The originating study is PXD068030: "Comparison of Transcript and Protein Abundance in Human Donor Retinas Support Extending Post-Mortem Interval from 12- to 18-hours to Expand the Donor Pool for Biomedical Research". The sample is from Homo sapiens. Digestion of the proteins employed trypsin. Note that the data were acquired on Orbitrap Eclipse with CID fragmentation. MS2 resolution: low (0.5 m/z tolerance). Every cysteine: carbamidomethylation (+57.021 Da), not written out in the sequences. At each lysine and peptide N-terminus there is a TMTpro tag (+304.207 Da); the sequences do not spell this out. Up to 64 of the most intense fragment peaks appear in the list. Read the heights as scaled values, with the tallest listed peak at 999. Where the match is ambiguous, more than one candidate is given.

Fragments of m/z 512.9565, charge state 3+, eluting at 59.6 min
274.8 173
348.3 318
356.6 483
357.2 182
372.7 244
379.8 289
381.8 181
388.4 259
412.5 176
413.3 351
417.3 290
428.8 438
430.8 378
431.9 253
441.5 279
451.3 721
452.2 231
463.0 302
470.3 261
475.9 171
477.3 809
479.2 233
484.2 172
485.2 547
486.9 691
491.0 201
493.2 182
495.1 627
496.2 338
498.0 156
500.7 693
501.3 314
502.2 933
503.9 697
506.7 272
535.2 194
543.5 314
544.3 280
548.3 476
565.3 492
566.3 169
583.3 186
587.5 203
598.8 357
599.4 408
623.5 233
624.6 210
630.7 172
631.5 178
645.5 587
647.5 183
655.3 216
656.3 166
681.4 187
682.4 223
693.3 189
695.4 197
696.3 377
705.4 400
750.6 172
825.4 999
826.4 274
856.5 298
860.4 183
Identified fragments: 451.3 y_1 +K | 565.3 y_2 +N | 583.3 b_2 +DY | 696.3 b_3 +I | 825.4 b_4 +E | 413.3 b_4^2 | 486.9 b_5^2 +F | 695.4 y_3-17 | 452.2 y_1 iso1 | 566.3 y_2 iso1 | 826.4 b_4 iso1
Suggested sequence: DYIEFNK
Probability correct: 0.99
Elemental formula: C59[13C]14H111N11[15N]4O20
Bond coverage: 5 of 6
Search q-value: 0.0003
Source protein: Zinc-alpha-2-glycoprotein (AZGP1, P25311)
Protein positions: 143-149
Neutral mass: 1535.848 Da
Residues whose order the peaks leave open: D1-Y2